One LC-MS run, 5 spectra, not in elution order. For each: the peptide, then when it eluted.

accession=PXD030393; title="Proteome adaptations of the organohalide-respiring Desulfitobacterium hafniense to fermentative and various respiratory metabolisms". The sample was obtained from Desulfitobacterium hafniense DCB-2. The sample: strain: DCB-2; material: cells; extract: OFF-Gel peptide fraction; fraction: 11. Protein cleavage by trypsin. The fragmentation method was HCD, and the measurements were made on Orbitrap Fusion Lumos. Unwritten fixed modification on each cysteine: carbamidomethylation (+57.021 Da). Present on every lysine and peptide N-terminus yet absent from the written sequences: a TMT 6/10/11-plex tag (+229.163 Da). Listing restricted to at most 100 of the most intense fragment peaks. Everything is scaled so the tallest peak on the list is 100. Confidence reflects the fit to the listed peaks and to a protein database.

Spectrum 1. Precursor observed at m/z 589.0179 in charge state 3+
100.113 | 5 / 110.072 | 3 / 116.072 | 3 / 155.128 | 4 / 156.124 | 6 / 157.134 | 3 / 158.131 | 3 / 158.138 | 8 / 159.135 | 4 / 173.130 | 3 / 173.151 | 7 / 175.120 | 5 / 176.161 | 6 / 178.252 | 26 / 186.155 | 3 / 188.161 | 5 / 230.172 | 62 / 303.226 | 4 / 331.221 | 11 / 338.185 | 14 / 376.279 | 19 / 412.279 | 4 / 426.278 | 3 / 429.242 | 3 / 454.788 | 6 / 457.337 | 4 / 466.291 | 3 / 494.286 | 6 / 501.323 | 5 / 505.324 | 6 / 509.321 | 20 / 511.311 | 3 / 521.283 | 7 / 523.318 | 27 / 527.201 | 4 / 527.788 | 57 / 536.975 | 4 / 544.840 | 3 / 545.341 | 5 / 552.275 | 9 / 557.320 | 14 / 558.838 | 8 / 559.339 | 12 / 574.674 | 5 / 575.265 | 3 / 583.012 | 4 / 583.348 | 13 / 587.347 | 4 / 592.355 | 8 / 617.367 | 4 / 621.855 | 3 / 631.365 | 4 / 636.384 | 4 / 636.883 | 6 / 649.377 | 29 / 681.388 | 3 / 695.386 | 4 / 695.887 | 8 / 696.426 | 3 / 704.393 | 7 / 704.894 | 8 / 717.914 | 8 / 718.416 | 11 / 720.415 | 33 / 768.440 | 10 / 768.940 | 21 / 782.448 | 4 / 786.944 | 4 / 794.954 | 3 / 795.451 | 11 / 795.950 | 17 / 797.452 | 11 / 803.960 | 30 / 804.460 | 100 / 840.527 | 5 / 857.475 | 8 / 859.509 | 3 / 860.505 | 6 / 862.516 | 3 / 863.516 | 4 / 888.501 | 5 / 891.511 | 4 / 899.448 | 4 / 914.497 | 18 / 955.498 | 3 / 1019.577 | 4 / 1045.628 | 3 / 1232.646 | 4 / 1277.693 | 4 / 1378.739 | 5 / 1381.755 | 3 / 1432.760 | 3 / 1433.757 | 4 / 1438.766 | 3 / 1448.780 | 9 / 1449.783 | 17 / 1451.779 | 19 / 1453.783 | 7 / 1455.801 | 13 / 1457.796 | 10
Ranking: {"TYKGHAGSEK": "secure, 99%"}
Fragment matches:
* 110.072 = immonium H
* 230.172 = whole tag
* 303.226 = a1
* 331.221 = b1
* 376.279 = y1
* 426.278 = b3^2
* 429.242 = y6^2
* 454.788 = b4^2
* 466.291 = a2
* 494.286 = b2
* 505.324 = y2
* 523.318 = b5^2
* 558.838 = b6^2
* 583.012 = precursor-H2O^3
* 583.348 = precursor-NH3^3
* 587.347 = b7^2
* 592.355 = y3
* 621.855 = b8-H2O^2
* 631.365 = y4-H2O
* 636.384 = y8^2
* 636.883 = y8^2 13C
* 649.377 = y4
* 695.386 = b9^2
* 717.914 = y9^2
* 718.416 = y9^2 13C
* 720.415 = y5
* 857.475 = y6
* 914.497 = y7
* 1045.628 = b5
Eluted at 46.6 min

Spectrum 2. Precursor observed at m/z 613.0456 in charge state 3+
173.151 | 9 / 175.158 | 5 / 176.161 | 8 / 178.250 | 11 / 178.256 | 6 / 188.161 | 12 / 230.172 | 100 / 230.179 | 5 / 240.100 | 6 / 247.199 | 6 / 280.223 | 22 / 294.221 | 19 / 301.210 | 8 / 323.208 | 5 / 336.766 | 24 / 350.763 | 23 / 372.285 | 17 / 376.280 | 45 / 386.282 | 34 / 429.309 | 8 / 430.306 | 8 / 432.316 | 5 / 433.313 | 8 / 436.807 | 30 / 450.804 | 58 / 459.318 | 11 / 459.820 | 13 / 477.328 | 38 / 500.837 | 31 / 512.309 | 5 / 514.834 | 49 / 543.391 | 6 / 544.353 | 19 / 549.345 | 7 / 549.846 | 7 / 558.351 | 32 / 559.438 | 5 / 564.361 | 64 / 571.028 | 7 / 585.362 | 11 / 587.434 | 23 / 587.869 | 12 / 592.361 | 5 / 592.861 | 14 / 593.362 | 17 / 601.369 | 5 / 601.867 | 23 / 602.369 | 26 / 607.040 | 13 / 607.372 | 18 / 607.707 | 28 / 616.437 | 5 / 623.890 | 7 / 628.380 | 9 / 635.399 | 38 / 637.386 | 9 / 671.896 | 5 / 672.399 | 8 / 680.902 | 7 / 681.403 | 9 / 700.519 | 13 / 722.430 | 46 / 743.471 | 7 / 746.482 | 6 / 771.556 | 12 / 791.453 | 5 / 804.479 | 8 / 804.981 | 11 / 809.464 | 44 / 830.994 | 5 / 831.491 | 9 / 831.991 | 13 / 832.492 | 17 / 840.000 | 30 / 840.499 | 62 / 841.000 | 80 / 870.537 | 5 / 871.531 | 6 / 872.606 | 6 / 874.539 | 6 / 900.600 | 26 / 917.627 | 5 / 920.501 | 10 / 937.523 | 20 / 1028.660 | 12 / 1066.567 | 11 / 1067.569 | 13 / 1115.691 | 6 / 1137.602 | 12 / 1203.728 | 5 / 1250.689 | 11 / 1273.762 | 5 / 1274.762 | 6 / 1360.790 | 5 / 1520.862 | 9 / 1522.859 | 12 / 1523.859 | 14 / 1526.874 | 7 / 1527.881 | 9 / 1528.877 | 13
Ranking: {"KLAEQSSASTK": "secure, 99%"}
Fragment matches:
* 230.172 = whole tag
* 294.221 = b1^2
* 350.763 = b2^2
* 376.280 = y1
* 386.282 = b3^2
* 450.804 = b4^2
* 459.318 = y2-H2O
* 477.328 = y2
* 514.834 = b5^2
* 549.345 = b6-H2O^2
* 549.846 = b6-H2O^2 13C
* 558.351 = b6^2
* 559.438 = a1
* 564.361 = y3
* 587.434 = b1
* 592.861 = b7-H2O^2
* 593.362 = b7-H2O^2 13C
* 601.867 = b7^2
* 602.369 = b7^2 13C
* 607.040 = precursor-H2O^3
* 607.372 = precursor-NH3^3
* 607.707 = precursor-NH3^3 13C
* 628.380 = b8-H2O^2
* 635.399 = y4
* 637.386 = b8^2
* 671.896 = b9-H2O^2
* 672.399 = b9-H2O^2 13C
* 680.902 = b9^2
* 681.403 = b9^2 13C
* 700.519 = b2
* 722.430 = y5
* 771.556 = b3
* 791.453 = y6-H2O
* 809.464 = y6
* 872.606 = a4
* 900.600 = b4
* 920.501 = y7-NH3
* 937.523 = y7
* 1028.660 = b5
* 1066.567 = y8
* 1067.569 = y8 13C
* 1115.691 = b6
* 1137.602 = y9
* 1250.689 = y10
* 1273.762 = b8
* 1274.762 = b8 13C
* 1360.790 = b9
Eluted at 57.0 min

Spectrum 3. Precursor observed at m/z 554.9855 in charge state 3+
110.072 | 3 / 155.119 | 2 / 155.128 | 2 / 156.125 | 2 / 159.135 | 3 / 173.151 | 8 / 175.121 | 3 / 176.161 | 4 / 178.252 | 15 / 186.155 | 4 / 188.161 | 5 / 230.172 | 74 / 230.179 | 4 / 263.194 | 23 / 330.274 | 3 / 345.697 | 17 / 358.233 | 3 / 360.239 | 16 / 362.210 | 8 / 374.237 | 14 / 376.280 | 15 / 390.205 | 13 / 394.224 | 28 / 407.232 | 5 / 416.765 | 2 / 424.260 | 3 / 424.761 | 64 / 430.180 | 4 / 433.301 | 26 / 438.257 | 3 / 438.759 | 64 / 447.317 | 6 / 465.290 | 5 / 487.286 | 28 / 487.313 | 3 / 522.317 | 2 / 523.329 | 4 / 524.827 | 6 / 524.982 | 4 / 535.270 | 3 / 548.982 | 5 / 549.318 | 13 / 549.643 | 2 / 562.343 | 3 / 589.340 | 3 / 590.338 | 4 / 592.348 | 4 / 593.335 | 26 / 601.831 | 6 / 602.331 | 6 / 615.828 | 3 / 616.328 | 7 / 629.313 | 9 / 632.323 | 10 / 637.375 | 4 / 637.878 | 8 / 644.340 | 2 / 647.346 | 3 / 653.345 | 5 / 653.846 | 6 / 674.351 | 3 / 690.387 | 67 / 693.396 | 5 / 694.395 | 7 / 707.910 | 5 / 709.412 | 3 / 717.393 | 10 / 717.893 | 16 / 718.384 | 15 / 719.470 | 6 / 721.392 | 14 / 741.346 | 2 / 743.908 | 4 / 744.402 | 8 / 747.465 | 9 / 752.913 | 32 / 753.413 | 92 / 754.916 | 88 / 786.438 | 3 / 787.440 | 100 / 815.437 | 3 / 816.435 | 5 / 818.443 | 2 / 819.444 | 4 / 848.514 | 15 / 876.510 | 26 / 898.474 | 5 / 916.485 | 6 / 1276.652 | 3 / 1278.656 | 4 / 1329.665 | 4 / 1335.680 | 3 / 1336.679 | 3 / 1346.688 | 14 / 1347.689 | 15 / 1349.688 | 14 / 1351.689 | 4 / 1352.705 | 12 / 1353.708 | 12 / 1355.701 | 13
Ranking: {"CKEPPCGK": "secure, 99%"}
Fragment matches:
* 230.172 = whole tag
* 345.697 = y4^2
* 362.210 = a1
* 374.237 = b2^2
* 376.280 = y1
* 390.205 = b1
* 394.224 = y5^2
* 433.301 = y2
* 438.759 = b3^2
* 487.286 = b4^2
* 548.982 = precursor-H2O^3
* 593.335 = y3
* 615.828 = b6^2
* 637.375 = y7^2
* 644.340 = b7^2
* 690.387 = y4
* 719.470 = a2
* 747.465 = b2
* 787.440 = y5
* 848.514 = a3
* 876.510 = b3
* 898.474 = y6-H2O
* 916.485 = y6
Eluted at 54.4 min

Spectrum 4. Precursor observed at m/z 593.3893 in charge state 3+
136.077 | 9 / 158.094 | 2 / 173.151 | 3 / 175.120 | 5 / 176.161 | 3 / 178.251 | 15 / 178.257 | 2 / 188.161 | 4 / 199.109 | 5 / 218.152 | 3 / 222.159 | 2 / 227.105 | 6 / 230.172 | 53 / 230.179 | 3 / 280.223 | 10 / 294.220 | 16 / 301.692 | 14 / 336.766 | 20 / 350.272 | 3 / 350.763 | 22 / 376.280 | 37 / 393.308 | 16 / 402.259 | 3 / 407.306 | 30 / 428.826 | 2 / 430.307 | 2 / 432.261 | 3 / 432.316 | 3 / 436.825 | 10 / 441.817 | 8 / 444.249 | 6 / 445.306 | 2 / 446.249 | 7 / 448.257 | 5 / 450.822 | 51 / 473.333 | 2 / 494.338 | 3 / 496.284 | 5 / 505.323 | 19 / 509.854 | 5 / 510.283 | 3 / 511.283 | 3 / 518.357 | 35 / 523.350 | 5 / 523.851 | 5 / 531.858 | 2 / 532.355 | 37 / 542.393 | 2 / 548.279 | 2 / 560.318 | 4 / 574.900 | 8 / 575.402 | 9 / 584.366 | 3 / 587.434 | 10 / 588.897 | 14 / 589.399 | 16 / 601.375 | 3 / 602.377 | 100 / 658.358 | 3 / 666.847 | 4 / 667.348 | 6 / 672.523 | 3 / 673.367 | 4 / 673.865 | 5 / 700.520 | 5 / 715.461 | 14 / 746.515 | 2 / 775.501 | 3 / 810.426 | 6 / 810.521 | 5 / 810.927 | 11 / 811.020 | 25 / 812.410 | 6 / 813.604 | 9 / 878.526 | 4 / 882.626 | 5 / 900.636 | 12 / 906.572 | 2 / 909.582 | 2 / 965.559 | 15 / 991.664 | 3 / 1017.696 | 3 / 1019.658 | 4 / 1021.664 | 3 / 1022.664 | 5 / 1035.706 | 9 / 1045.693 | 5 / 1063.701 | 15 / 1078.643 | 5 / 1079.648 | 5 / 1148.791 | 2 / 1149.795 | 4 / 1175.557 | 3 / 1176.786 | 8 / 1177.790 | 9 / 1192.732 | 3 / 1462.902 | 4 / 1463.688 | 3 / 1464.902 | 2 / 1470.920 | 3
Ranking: {"KIISYLPEK": "secure, 99%"}
Fragment matches:
* 136.077 = immonium Y
* 199.109 = int. PE-CO
* 227.105 = int. PE
* 230.172 = whole tag
* 294.220 = b1^2
* 301.692 = y3^2
* 350.763 = b2^2
* 376.280 = y1
* 407.306 = b3^2
* 441.817 = b4-H2O^2
* 450.822 = b4^2
* 505.323 = y2
* 523.350 = b5-H2O^2
* 523.851 = b5-H2O^2 13C
* 532.355 = b5^2
* 584.366 = y3-H2O
* 587.434 = b1
* 588.897 = b6^2
* 589.399 = b6^2 13C
* 602.377 = y3
* 672.523 = a2
* 700.520 = b2
* 715.461 = y4
* 813.604 = b3
* 878.526 = y5
* 882.626 = b4-H2O
* 900.636 = b4
* 965.559 = y6
* 1035.706 = a5
* 1045.693 = b5-H2O
* 1063.701 = b5
* 1078.643 = y7
* 1079.648 = y7 13C
* 1148.791 = a6
* 1176.786 = b6
* 1177.790 = b6 13C
Eluted at 88.3 min

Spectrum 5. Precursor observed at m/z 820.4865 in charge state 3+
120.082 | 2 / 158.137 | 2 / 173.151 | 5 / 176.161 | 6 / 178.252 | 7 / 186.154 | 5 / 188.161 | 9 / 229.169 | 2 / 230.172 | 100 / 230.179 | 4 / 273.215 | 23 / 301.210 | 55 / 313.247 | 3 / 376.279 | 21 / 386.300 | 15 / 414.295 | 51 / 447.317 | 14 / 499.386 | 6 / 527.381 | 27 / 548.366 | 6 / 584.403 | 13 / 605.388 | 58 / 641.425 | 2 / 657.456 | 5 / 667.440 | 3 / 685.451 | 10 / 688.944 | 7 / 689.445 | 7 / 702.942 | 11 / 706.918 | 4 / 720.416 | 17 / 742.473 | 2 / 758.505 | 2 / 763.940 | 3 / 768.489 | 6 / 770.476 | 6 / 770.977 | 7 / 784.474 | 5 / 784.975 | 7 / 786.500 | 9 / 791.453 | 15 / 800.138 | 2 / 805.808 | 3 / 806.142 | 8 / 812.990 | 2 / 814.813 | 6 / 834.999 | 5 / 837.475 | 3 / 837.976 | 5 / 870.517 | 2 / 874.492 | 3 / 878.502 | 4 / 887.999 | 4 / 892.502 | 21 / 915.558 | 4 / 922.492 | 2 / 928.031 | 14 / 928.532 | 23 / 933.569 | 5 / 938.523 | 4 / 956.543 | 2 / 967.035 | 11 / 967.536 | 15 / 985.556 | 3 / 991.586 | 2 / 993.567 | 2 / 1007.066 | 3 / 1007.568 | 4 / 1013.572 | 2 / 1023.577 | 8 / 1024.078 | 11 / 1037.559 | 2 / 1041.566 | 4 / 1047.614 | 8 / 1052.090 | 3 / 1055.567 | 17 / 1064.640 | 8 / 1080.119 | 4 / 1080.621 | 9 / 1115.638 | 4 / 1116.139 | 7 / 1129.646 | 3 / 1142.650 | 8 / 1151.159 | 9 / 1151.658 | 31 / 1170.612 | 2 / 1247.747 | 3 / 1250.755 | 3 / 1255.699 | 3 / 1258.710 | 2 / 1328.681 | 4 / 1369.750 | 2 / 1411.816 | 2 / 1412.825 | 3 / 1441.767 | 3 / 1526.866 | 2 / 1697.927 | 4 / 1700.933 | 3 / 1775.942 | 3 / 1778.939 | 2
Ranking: {"ALLGTTFNKYTADGTAK": "secure, 99%"}
Fragment matches:
* 120.082 = immonium F
* 230.172 = whole tag
* 273.215 = a1
* 301.210 = b1
* 376.279 = y1
* 386.300 = a2
* 414.295 = b2
* 447.317 = y2
* 499.386 = a3
* 527.381 = b3
* 548.366 = y3
* 584.403 = b4
* 605.388 = y4
* 657.456 = a5
* 667.440 = b5-H2O
* 685.451 = b5
* 702.942 = b9^2
* 706.918 = y9^2
* 720.416 = y5
* 758.505 = a6
* 763.940 = y10^2
* 768.489 = b6-H2O
* 784.474 = b10^2
* 784.975 = b10^2 13C
* 786.500 = b6
* 791.453 = y6
* 814.813 = precursor-NH3^3
* 834.999 = b11^2
* 837.475 = y11^2
* 837.976 = y11^2 13C
* 870.517 = b12^2
* 874.492 = y7-H2O
* 887.999 = y12^2
* 892.502 = y7
* 915.558 = b7-H2O
* 928.031 = b13^2
* 928.532 = b13^2 13C
* 933.569 = b7
* 938.523 = y13^2
* 956.543 = b14^2
* 967.035 = y14^2
* 967.536 = y14^2 13C
* 1007.066 = b15^2
* 1007.568 = b15^2 13C
* 1023.577 = y15^2
* 1024.078 = y15^2 13C
* 1037.559 = y8-H2O
* 1047.614 = b8
* 1055.567 = y8
* 1080.119 = y16^2
* 1080.621 = y16^2 13C
* 1412.825 = y9
* 1526.866 = y10
Eluted at 91.0 min